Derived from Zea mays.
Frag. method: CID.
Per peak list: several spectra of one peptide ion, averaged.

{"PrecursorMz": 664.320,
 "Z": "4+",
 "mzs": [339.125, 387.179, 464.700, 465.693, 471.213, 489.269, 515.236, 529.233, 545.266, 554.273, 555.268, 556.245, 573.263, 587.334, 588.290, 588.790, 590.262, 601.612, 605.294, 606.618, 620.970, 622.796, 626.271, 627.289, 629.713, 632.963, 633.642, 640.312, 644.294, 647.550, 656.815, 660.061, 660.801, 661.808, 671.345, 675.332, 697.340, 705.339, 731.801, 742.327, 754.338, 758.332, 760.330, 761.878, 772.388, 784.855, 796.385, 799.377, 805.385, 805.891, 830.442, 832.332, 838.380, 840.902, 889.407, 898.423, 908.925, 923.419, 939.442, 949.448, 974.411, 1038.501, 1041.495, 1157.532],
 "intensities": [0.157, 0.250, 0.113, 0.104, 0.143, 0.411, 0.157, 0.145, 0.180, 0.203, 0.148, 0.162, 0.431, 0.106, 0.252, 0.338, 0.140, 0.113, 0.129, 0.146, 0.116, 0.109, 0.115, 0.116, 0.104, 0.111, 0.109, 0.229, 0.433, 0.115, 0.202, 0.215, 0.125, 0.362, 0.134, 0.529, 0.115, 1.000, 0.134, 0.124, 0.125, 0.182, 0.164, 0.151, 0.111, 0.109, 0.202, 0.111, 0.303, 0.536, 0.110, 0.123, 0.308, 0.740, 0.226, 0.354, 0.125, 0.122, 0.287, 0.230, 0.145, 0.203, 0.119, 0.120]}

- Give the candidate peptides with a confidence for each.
  - PSTTWANTDASLPHHVTYADGSVAR: very strong, 99%

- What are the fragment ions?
  387.18: b4, 489.27: y5, 545.27: a5, 573.26: b5, 588.29: y11 2+, 588.79: y11 2+ iso1, 626.27: b6-H2O, 632.96: y18 3+, 644.29: b6, 656.82: y12 2+, 660.06: precursor-NH3 4+, 675.33: y7, 705.34: y13 2+, 731.80: b14-NH3 2+, 758.33: b7, 761.88: y14 2+, 796.39: y15-H2O 2+, 805.39: y15 2+, 805.89: y15 2+ iso1, 838.38: y8, 840.90: y16 2+, 889.41: y17-H2O 2+, 898.42: y17 2+, 908.93: b17 2+, 939.44: y9, 974.41: b9, 1038.50: y10, 1041.50: y20 2+, 1157.53: y11-H2O

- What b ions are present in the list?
  b4, b5, b6, b7, b9 and b17.

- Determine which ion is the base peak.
  m/z 705.339 is assigned as y13 2+, that is, the last 13 residues (PHHVTYADGSVAR), charge 2+.

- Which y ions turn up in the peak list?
  y5, y7, y8, y9, y10, y11, y12, y13, y14, y15, y16, y17, y18 and y20.